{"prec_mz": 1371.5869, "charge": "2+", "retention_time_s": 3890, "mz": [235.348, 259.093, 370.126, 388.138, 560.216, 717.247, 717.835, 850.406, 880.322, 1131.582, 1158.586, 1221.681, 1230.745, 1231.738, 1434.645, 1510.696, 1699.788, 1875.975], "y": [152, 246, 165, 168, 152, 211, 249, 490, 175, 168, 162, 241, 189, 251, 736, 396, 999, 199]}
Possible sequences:
1. EEEEEAYYPPAPPPYSETDSQASR (high)
Calculated mass: 2741.1617 Da
Share of listed intensity explained: 64%
Backbone bonds with an ion: 6 of 23
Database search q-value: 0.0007
Protein match: Lipolysis-stimulated lipoprotein receptor (LSR, Q86X29)
Order taken from the database: E4-A6, P9-A11, P12-R24
Fragment ions:
1699.79 y16
1434.65 y13
850.41 y16++
717.84 y13++
259.09 b2
717.25 b6
880.32 b7
388.14 b3
370.13 b3-H2O

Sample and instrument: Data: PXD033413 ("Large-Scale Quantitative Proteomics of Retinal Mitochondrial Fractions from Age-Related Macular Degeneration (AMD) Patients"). Material from Homo sapiens was analysed. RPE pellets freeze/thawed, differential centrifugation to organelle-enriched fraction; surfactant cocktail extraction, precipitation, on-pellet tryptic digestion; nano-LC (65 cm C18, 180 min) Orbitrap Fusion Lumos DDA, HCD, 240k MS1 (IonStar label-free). Enzyme used for proteolysis: trypsin. The spectra were recorded on Orbitrap Fusion Lumos.